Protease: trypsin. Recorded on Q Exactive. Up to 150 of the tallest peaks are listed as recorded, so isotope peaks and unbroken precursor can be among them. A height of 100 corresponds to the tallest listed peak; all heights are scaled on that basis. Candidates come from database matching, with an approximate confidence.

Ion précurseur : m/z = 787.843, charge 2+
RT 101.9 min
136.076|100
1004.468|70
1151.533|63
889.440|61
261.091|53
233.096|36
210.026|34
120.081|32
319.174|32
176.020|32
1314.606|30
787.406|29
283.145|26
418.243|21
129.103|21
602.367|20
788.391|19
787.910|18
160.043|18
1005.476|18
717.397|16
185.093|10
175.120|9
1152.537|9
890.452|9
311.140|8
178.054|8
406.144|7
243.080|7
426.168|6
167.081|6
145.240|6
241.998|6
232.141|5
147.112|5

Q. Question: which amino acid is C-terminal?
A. R, that is, arginine.

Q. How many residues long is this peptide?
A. Its length is 14 residues.

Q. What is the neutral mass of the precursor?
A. 1573.671 Da, from (m/z − 1.00728) × 2.

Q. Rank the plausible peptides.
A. EMYFDGDDALVSGR, probability 99%

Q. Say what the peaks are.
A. 136.076 -> Imm-Y, 1004.468 -> y10, 1151.533 -> y11, 889.440 -> y9, 261.091 -> b2, 233.096 -> a2, 120.081 -> Imm-F, 319.174 -> y3, 1314.606 -> y12, 283.145 -> internal-YF-CO, 418.243 -> y4, 602.367 -> y6, 1005.476 -> y10 13C, 717.397 -> y7, 175.120 -> y1, 1152.537 -> y11 13C, 311.140 -> internal-YF, 406.144 -> b3-H2O, 243.080 -> b2-H2O, 426.168 -> internal-YFD, 232.141 -> y2

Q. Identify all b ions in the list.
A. b2.